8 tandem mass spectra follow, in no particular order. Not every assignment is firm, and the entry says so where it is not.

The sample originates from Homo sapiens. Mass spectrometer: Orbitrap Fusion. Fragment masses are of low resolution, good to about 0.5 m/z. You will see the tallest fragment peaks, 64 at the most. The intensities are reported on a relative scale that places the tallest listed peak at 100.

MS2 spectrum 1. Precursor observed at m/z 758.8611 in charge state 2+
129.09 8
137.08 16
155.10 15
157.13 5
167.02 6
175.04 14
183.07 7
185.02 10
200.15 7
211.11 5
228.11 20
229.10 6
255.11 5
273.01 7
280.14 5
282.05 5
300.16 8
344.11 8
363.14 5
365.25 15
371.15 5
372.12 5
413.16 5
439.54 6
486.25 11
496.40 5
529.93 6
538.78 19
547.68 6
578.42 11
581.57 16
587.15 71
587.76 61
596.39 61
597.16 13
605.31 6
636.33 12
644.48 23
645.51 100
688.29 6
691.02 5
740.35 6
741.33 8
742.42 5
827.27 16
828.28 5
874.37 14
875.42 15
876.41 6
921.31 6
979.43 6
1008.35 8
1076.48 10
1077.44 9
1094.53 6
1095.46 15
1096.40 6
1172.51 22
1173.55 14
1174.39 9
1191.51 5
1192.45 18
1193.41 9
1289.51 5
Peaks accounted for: 155.10 [y1 +K[+8.0142]] | 365.25 [y3 +PI] | 921.31 [y9] | 1008.35 [y10 +S] | 1095.46 [y11 +S] | 1192.45 [y12 +P] | 1289.51 [y13 +P] | 645.51 [y13++] | 228.11 [b2 +IN] | 137.08 [y1-H2O] | 688.29 [y6-H2O] | 1094.53 [y12-H3PO4] | 587.76 [y12-H2O++] | 1191.51 [y13-H3PO4] | 211.11 [b2-NH3] | 578.42 [b6-H2O] | 636.33 [b7-NH3] | 200.15 [a2] | 596.39 [b6 or y13-H3PO4++] | 1096.40 [y11 isotope] | 1193.41 [y12 isotope]
Candidate sequences:
* INPPSSGGTSSS[+79.9663]PIK[+8.0142] (favoured, 70%)
* INPPSSGGTS[+79.9663]SSPIK[+8.0142] (outside chance, 10%)
* INPPSSGGTSS[+79.9663]SPIK[+8.0142] (outside chance, 10%)
The peaks do not settle the modification site.
Protein match: POU domain, class 2, transcription factor 1 (POU2F1, P14859) | Precursor neutral mass: 1515.708 Da

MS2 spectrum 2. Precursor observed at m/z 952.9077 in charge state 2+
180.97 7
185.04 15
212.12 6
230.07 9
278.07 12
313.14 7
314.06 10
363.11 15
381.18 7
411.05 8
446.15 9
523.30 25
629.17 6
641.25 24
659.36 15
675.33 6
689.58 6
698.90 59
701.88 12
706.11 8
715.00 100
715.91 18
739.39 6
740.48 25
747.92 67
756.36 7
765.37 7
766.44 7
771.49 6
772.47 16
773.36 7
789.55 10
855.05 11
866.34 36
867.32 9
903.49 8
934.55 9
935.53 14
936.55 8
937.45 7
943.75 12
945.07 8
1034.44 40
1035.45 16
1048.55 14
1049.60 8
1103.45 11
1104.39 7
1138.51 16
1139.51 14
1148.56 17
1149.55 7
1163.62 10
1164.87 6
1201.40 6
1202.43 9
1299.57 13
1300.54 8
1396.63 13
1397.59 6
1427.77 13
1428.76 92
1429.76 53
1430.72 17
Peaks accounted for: 185.04 [y1 +R[+10.0083]] | 314.06 [y2 +E] | 641.25 [y5 +PTE] | 866.34 [y7 +PQ] | 1034.44 [y9 +PA] | 1201.40 [y10 +S[+79.9663]] | 747.92 [y13++ +PPV] | 230.07 [b2 +TQ] | 411.05 [b3 +T[+79.9663]] | 1103.45 [y10-H3PO4] | 1202.43 [y11-H3PO4] | 1299.57 [y12-H3PO4] | 1396.63 [y13-H3PO4] | 698.90 [y13-H3PO4++] | 789.55 [y14-H3PO4++] | 212.12 [b2-H2O] | 313.14 [b3-H3PO4] | 943.75 [parent-H2O++] | 867.32 [y7 isotope] | 1035.45 [y9 isotope] | 1104.39 [y10-H3PO4 isotope]
Candidate sequences:
* TQT[+79.9663]PPVS[+79.9663]PAPQPTEER[+10.0083] (probable, 85%)
* T[+79.9663]QTPPVS[+79.9663]PAPQPTEER[+10.0083] (outside chance, 10%)
The peaks do not settle the modification site.
Calculated mass: 1903.7994 Da | Protein match: Src substrate cortactin (CTTN, Q14247) | Precursor neutral mass: 1903.801 Da | Order not shown by the fragments: T1-Q2, P4-V6, P8-A9, P10-Q11, P12-E14

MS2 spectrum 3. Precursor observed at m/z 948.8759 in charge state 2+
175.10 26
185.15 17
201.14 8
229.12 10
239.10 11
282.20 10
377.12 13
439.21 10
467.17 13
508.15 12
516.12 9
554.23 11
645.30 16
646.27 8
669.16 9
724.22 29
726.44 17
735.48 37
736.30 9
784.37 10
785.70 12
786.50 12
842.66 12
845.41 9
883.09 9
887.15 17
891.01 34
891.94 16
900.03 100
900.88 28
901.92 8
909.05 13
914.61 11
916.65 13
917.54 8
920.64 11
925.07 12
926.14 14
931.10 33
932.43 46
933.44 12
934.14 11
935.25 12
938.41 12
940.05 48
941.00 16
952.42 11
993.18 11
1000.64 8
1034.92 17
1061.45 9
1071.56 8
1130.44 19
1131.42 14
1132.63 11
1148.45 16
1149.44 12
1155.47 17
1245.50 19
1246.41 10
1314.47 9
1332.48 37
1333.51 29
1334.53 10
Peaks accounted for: 175.10 [y1 +R] | 377.12 [y3 +SD] | 508.15 [y4 +M] | 645.30 [y5 +H] | 845.41 [y7 +SL] | 932.43 [y8 +S] | 1061.45 [y9 +E] | 784.37 [y13++] | 229.12 [b2 +DL] | 467.17 [b4 +TH] | 554.23 [b5 +S] | 669.16 [b6 +D] | 1130.44 [y10-H3PO4] | 1245.50 [y11-H3PO4] | 1332.48 [y12-H3PO4] | 735.48 [y13-H3PO4++] | 201.14 [a2] | 439.21 [a4] | 900.03 [parent-H3PO4++] | 940.05 [parent-H2O++] | 646.27 [y5 isotope] | 933.44 [y8 isotope] | 1131.42 [y10-H3PO4 isotope] | 1246.41 [y11-H3PO4 isotope] | 1333.51 [y12-H3PO4 isotope]
Candidate sequences:
* DLTHSDS[+79.9663]ESSLHMSDR (favoured, 75%)
* DLTHS[+79.9663]DSESSLHMSDR (outside chance, 20%)
The peaks do not settle the modification site.
Protein match: Stromal interaction molecule 1 (STIM1, Q13586) | Precursor neutral mass: 1895.737 Da

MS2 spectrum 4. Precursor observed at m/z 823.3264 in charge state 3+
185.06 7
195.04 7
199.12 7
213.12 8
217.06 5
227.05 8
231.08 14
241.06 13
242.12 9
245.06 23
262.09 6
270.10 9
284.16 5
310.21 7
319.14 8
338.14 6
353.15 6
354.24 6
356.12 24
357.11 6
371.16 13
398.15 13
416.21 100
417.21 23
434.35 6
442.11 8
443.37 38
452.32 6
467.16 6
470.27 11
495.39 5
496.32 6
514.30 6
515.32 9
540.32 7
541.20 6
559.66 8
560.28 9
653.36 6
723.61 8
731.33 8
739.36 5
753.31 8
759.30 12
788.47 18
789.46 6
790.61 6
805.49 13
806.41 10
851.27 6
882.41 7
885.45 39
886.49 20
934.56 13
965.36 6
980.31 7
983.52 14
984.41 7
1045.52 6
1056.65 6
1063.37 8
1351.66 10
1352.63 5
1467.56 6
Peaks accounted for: 262.09 [y2 +DK] | 319.14 [y3 +G] | 416.21 [y4 +P] | 515.32 [y5 +V] | 731.33 [y7 +SE] | 788.47 [y8 +G] | 885.45 [y9 +P] | 443.37 [y9++] | 983.52 [y18++] | 245.06 [y2-NH3] | 398.15 [y4-H2O] | 934.56 [y18-H3PO4++] | 1056.65 [y20-H3PO4++] | 241.06 [b2-H2O] | 356.12 [b3-H2O] | 231.08 [a2] | 357.11 [b3-H2O isotope] | 417.21 [y4 isotope] | 789.46 [y8 isotope] | 886.49 [y9 isotope]
Candidate sequences:
* EEDEPEERS[+79.9663]GDETPGSEVPGDK (favoured, 65%)
* EEDEPEERSGDET[+79.9663]PGSEVPGDK (outside chance, 35%)
The peaks do not settle the modification site.
Protein match: Heterogeneous nuclear ribonucleoprotein U-like protein 2 (HNRNPUL2, Q1KMD3) | Precursor neutral mass: 2466.957 Da

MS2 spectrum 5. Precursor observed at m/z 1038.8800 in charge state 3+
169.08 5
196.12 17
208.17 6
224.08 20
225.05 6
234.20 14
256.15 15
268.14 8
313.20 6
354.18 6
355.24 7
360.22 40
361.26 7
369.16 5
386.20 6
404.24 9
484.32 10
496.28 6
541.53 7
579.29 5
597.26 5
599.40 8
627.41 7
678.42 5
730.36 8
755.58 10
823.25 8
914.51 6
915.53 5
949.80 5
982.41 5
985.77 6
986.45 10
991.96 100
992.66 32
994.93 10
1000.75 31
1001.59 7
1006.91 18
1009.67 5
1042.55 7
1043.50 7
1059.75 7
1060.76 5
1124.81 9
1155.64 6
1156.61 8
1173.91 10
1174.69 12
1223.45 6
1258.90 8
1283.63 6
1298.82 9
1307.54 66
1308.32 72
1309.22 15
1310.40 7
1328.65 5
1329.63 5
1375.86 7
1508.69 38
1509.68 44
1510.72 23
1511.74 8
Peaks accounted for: 256.15 [y2 +TK[+8.0142]] | 355.24 [y3 +V] | 484.32 [y4 +E] | 730.36 [y6 +MD] | 914.51 [y8 +AL] | 1042.55 [y9 +Q] | 1155.64 [y10 +I] | 1283.63 [y11 +Q] | 1508.69 [y13 +PQ] | 823.25 [y14++ +K[+8.0142]] | 1059.75 [y19++] | 1173.91 [y21++ +VE] | 1223.45 [y22++ +V] | 1307.54 [y24++ +PA] | 949.80 [y26+++ +PK[+8.0142]] | 1298.82 [b12] | 268.14 [b3-H3PO4] | 404.24 [b4-H3PO4] | 599.40 [y5 or b5] | 1000.75 [b10-H3PO4 or y18-NH3++] | 1509.68 [y13 isotope]
Candidate sequences:
* TS[+79.9663]PK[+8.0142]PAVVETVTTAK[+8.0142]PQQIQALMDEVTK[+8.0142] (favoured, 65%)
* T[+79.9663]SPK[+8.0142]PAVVETVTTAK[+8.0142]PQQIQALMDEVTK[+8.0142] (outside chance, 35%)
The peaks do not settle the modification site.
Protein match: Methionine--tRNA ligase, cytoplasmic (MARS1, P56192) | Precursor neutral mass: 3113.618 Da

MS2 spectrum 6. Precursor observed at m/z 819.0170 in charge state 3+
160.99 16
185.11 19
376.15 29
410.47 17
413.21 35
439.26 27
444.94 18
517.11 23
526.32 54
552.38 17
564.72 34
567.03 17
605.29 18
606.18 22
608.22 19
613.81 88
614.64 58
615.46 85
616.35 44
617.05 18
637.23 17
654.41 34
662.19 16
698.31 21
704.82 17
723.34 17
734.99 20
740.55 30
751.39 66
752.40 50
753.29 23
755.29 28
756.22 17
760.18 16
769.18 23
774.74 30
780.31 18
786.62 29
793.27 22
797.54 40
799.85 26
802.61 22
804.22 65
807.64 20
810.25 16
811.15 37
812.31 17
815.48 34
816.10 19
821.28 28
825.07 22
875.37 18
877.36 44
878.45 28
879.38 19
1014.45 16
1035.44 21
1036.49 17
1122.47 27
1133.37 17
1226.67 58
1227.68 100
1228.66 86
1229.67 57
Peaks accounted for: 185.11 [y1 +R[+10.0083]] | 413.21 [y3 +NN] | 526.32 [y4 +L] | 654.41 [y5 +Q] | 751.39 [y6 +P] | 1133.37 [y10] | 662.19 [b11++] | 877.36 [y8-H3PO4] | 439.26 [y8-H3PO4++] | 1035.44 [y10-H3PO4] | 704.82 [y13-H3PO4++] | 804.22 [b15-H3PO4++] | 160.99 [a2] | 769.18 [b14++ or y14-H3PO4++] | 786.62 [parent-H3PO4+++] | 878.45 [y8-H3PO4 isotope] | 1036.49 [y10-H3PO4 isotope]
Candidate sequences:
* GMK[+8.0142]DDK[+8.0142]EEEEDGTGS[+79.9663]PQLNNR[+10.0083] (secure, 98%)
Calculated mass: 2454.0216 Da | Protein match: Beta-arrestin-1 (ARRB1, P49407) | Precursor neutral mass: 2454.029 Da | Order not shown by the fragments: G1-D11, G12-S15

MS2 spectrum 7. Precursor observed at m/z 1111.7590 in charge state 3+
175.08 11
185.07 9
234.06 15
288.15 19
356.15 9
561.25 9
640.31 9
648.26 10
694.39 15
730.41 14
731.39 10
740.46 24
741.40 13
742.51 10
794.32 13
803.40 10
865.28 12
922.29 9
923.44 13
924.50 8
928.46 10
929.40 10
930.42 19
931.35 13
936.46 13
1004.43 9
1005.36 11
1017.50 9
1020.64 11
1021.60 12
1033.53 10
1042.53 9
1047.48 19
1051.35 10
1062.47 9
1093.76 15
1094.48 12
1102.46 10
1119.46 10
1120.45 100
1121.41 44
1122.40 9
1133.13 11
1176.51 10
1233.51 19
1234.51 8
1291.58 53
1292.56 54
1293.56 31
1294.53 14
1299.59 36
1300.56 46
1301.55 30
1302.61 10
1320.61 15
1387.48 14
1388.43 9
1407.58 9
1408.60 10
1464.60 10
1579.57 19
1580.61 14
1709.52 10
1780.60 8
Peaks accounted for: no assignments
Candidate sequences: none found
Precursor neutral mass: 3332.255 Da

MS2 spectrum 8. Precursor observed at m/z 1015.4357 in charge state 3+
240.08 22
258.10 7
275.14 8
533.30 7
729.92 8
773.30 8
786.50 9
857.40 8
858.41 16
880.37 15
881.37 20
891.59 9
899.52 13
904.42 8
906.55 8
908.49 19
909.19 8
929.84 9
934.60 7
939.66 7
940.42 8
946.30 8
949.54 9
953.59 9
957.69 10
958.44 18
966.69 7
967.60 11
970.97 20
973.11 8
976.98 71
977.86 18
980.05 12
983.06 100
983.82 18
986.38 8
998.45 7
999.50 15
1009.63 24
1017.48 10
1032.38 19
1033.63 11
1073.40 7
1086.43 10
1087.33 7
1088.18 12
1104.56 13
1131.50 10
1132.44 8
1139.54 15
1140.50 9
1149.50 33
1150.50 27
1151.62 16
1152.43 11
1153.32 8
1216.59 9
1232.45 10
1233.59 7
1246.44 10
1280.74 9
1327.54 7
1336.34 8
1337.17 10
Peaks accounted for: 275.14 [y2 +KK] | 533.30 [y4 +EE] | 906.55 [y7 +DEE] | 1073.40 [y8 +S[+79.9663]] | 858.41 [y14++] | 970.97 [y16++ +KP] | 929.84 [y23+++] | 258.10 [b2 +EK] | 773.30 [b6] | 1104.56 [b9 +SED] | 1232.45 [b10 +K] | 729.92 [b12++ +PE] | 786.50 [b13++ +I] | 908.49 [b15++ +ED] | 958.44 [b16++ +V] | 986.38 [b17++ +G] | 1032.38 [y9-H3PO4] | 1131.50 [y10-H3PO4] | 1246.44 [y11-H3PO4] | 1327.54 [y11-NH3] | 1280.74 [y22-H3PO4++] | 240.08 [b2-H2O] | 1086.43 [b9-H2O] | 899.52 [b15-H2O++] | 983.06 [parent-H3PO4+++] | 1009.63 [parent-H2O+++] | 1087.33 [b9-H2O isotope] | 1132.44 [y10-H3PO4 isotope] | 1233.59 [b10 isotope]
Candidate sequences:
* EKEEKESEDKPEIEDVGS[+79.9663]DEEEEKK (secure, 99%)
Calculated mass: 3043.2918 Da | Protein match: Heat shock protein HSP 90-alpha (HSP90AA1, P07900) | Precursor neutral mass: 3043.285 Da | Order not shown by the fragments: E1-K2, E3-E6, S7-D9, E14-D15, D19-E21